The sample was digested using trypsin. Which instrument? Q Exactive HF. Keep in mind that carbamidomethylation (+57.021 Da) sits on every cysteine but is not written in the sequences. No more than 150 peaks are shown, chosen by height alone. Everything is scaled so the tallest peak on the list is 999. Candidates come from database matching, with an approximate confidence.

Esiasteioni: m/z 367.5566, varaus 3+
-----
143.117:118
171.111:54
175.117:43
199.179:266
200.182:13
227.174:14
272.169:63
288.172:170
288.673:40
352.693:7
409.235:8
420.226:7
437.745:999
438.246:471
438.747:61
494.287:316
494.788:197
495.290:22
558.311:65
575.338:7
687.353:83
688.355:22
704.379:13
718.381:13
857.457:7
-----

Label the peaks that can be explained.
y1 +R 175.12, y2 +P 272.17, y4 +FR 575.34, y4++ 288.17, y5 +E 704.38, y5++ 352.69, y6++ +L 409.24, y7++ +G 437.75, y8++ +I 494.29, b2 +LI 227.17, y4-NH3 558.31, y5-NH3 687.35, y7-NH3 857.46, a2 199.18, int(IG-CO) 143.12, int(IG) 171.11, a2 isotope 200.18, y4++ isotope 288.67, y7++ isotope 438.25, y7++ 2nd isotope 438.75, y8++ isotope 494.79, y8++ 2nd isotope 495.29, y5-NH3 isotope 688.36

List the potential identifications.
LIGLEFRPR, secure, 99%

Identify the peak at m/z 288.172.
The signal at m/z 288.172 corresponds to y4++, namely the last 4 residues (FRPR), charge 2+.

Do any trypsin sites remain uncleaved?
It has none.

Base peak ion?
The ion y7++ gives the peak at m/z 437.745; it corresponds to the last 7 residues (GLEFRPR), charge 2+.

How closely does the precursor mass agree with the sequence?
The mass error is -2.0 ppm, as the calculated m/z is 367.5573.